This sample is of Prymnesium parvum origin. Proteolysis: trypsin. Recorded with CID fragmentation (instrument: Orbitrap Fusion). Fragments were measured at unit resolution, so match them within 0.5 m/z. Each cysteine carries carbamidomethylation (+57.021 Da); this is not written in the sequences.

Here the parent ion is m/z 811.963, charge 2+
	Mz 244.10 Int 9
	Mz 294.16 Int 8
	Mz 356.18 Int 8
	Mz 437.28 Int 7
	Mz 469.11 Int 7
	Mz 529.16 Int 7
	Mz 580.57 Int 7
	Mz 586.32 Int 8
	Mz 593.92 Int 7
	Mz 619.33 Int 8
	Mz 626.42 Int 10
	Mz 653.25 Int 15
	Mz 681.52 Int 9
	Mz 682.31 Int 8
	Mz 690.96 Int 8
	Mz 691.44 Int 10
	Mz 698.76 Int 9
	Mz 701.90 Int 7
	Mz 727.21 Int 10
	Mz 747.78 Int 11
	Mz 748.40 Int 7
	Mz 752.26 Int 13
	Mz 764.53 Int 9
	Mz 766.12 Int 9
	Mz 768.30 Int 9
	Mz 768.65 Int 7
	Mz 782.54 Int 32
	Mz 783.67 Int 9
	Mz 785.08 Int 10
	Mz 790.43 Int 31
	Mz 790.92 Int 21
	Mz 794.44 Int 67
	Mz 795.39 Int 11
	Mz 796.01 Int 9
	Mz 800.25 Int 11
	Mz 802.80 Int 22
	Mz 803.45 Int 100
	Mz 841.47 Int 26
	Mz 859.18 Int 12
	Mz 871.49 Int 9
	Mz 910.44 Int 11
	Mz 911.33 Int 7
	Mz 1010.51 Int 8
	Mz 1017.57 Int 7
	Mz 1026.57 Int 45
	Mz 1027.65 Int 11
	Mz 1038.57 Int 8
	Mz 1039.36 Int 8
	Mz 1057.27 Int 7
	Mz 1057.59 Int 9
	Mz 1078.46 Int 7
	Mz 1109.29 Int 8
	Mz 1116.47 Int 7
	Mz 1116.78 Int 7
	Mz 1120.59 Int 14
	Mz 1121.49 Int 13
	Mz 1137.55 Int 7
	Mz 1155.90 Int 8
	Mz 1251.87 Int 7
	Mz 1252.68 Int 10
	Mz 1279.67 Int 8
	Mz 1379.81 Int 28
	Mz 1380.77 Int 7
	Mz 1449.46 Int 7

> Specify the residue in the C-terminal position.
Lysine, i.e. K.

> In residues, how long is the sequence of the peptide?
Its length is 15 residues.

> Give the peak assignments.
244.10 is y2, 586.32 is y5, 782.54 is y7, 356.18 is b3, 841.47 is b8, 1251.87 is b12, 626.42 is b12^2+, 1379.81 is b13, 764.53 is y7-18, 619.33 is a6, 1120.59 is y11 or b11-18, 803.45 is p-18^2+, 783.67 is y7 13C

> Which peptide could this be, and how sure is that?
IELFSGGHPVTLKPK
How sure: almost certain
Other contenders: none

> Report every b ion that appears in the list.
b3, b8, b12 and b13.

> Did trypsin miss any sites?
None.

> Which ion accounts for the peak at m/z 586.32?
The peak at m/z 586.32 is the ion y5, which here means the last 5 residues (TLKPK), charge 1+.